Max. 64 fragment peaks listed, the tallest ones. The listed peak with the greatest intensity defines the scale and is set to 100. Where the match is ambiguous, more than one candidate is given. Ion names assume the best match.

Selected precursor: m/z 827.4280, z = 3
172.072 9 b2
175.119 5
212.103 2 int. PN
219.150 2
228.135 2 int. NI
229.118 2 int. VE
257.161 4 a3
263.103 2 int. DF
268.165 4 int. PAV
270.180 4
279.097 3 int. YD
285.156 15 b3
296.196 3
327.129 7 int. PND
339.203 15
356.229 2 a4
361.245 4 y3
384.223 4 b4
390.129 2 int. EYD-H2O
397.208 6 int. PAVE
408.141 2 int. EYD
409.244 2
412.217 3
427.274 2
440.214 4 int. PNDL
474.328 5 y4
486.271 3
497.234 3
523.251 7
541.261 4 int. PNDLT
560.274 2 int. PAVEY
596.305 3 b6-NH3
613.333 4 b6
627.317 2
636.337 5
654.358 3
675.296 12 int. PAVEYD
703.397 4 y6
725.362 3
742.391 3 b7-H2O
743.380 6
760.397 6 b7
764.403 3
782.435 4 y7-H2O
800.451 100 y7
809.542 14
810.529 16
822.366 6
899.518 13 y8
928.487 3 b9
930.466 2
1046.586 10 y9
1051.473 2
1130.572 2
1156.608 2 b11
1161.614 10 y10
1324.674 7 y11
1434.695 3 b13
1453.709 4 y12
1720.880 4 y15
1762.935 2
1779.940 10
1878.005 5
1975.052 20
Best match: GNIVQTFPAVEYDFVPNDLTIK 99%
Modified residues: none | Elemental formula: C115H174N26O35 | Error: -0.5 ppm | Explained intensity: 65% | Bond coverage: 15 of 21 | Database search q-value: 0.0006 | Residues the ladder does not order: G1-N2, Q5-T6, P8-A9, N17-D18, T20-K22

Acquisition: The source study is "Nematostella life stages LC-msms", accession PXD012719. The sample under study is from Nematostella vectensis. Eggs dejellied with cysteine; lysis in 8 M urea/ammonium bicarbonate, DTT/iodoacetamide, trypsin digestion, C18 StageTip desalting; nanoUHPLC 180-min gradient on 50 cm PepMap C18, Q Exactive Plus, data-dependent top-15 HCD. The proteins underwent trypsin digestion. Peaks come from MaxQuant's processed lists, in which most multiply charged fragments are given as 1+.